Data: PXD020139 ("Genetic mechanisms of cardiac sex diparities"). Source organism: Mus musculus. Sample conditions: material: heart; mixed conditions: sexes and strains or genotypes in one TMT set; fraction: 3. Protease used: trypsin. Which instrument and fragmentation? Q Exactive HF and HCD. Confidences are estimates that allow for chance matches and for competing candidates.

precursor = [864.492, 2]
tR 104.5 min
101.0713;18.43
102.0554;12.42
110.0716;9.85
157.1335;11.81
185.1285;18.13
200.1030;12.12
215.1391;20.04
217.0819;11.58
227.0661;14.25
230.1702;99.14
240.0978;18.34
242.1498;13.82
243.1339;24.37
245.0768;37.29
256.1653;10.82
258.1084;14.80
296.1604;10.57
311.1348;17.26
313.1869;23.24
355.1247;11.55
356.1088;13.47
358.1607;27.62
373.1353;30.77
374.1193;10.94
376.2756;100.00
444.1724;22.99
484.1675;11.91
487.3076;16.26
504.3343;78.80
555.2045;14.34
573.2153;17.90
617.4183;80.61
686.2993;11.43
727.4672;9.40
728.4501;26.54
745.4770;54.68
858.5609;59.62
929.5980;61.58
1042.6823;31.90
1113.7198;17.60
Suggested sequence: IEDEQALALQLQK(+229.16)
Assignment confidence: near certain, 99%
Modifications: a TMT 6/10/11-plex tag on K13
Calculated mass: 1726.9668 Da
Bond coverage: 10 of 12
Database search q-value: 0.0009
Protein's organism: Mus musculus
Stretches of unproven order: I1-E2, E4-Q5
Fragment annotation: {"y1 +K(+229.16)": 376.28, "y2 +Q": 504.33, "y3 +L": 617.42, "y4 +Q": 745.48, "y5 +L": 858.56, "y6 +A": 929.60, "y7 +L": 1042.68, "y8 +A": 1113.72, "b2 +IE": 243.13, "b3 +D": 358.16, "b6 +EQA": 686.30, "y2-NH3": 487.31, "y4-H2O": 727.47, "y4-NH3": 728.45, "a2": 215.14, "int AL-CO": 157.13, "int AL": 185.13, "int QA": 200.10, "int ED-CO": 217.08, "int ED-H2O": 227.07, "int EQ-H2O": 240.10, "int LQ": 242.15, "int ED": 245.08, "int ALA": 256.17, "int EQ": 258.11, "int QAL": 313.19, "int DEQ-H2O": 355.12, "int EDE-H2O": 356.11, "int DEQ": 373.14, "int EDE": 374.12, "int DEQA": 444.17, "Imm-Q": 101.07, "Imm-E": 102.06, "intact tag": 230.17}